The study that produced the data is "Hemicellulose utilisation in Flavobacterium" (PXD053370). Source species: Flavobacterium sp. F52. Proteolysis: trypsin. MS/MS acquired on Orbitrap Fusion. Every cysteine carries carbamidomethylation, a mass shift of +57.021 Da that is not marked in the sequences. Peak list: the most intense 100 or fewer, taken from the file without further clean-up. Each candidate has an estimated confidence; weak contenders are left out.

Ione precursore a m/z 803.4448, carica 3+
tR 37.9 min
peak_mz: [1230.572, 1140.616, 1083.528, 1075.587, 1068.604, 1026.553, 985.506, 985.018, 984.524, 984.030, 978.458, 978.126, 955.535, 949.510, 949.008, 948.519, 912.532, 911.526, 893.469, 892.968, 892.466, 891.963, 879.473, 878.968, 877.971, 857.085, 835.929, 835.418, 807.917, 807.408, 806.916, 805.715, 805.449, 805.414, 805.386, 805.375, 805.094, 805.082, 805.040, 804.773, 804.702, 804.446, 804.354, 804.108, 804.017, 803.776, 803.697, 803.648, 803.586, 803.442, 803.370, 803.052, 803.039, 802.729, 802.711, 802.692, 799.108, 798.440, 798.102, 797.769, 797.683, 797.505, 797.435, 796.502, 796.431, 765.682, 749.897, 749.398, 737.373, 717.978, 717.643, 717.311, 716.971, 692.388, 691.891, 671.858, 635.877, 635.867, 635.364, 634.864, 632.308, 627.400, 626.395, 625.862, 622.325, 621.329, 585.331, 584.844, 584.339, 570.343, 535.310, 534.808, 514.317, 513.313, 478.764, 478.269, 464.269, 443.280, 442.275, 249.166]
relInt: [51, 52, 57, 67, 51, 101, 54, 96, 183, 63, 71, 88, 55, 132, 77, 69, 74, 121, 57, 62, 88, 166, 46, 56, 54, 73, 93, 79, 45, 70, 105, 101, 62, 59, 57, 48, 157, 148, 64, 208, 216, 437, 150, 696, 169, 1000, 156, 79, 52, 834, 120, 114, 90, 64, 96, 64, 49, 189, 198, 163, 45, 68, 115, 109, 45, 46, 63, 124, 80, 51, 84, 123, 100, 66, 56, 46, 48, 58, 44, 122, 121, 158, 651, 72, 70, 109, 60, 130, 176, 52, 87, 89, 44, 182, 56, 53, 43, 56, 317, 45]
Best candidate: MKDEKPLILVTNDDGILAPGIR, 99%
Mods: none
Theoretical neutral mass: 2407.3145 Da
Intensity explained: 45%
Observed mass: 2407.313 Da
Identified fragments: 803.442 -> parent(3+) | 626.395 -> y6 | 442.275 -> y4 | 798.102 -> parent-H2O(3+) 13C2 | 798.440 -> parent-H2O(3+) 13C3 | 513.313 -> y5 | 584.339 -> b10(2+) | 891.963 -> b16(2+) | 797.769 -> parent-H2O(3+) 13C | 627.400 -> y6 13C | 584.844 -> b10(2+) 13C | 749.398 -> b13(2+) | 634.864 -> b11(2+) | 911.526 -> y9 | 632.308 -> b5 | 797.435 -> parent-H2O(3+) | 796.502 -> y8 | 621.329 -> y12(2+) | 806.916 -> b14(2+) | 1026.553 -> y10 | 534.808 -> b9(2+) | 892.466 -> b16(2+) 13C | 535.310 -> b9(2+) 13C | 835.418 -> b15(2+) | 912.532 -> y9 13C | 625.862 -> b11-H2O(2+) | 948.519 -> b17(2+) | 797.505 -> y8 13C | 692.388 -> b12(2+) 13C | 749.897 -> b13(2+) 13C | 984.030 -> b18(2+) | 892.968 -> b16(2+) 13C2 | 635.867 -> b11(2+) 13C2 | 893.469 -> b16(2+) 13C3 | 691.891 -> b12(2+) | 443.280 -> y4 13C | 955.535 -> b8 | 478.269 -> b8(2+) | 1140.616 -> y11 | 1068.604 -> b9 | 514.317 -> y5 13C | 635.364 -> b11(2+) 13C